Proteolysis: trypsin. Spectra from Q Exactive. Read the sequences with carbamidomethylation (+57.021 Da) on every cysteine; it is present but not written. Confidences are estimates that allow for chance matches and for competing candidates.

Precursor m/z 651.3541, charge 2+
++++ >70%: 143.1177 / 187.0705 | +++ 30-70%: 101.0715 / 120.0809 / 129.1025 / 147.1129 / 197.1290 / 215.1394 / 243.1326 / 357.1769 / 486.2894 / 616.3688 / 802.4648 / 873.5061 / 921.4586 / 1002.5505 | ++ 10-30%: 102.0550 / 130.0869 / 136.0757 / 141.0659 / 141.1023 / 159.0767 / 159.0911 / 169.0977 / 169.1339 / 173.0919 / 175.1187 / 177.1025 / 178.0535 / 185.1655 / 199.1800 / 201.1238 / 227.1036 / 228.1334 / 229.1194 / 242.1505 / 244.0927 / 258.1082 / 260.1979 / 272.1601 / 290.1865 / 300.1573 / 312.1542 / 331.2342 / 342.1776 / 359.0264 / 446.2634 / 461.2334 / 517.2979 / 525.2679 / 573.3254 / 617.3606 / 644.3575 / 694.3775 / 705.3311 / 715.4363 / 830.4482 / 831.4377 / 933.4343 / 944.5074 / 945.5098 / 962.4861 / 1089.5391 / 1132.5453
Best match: GEIEASVVADAIK, firm
PTMs: none
Theoretical neutral mass: 1300.6874 Da
Intensity explained: 39%
Cleavages seen: 11 of 12
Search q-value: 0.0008
Observed mass: 1300.694 Da
Matched peaks: imm(E) 102.0550, y1-18 129.1025, y1-17 130.0869, y1 147.1129, a2 159.0767, b2 187.0705, internal ADA 258.1082, y2 260.1979, a3 272.1601, b3 300.1573, y3 331.2342, internal VADA 357.1769, y4 446.2634, y5 517.2979, y6 616.3688, y7 715.4363, y8 802.4648, y9 873.5061, y10 1002.5505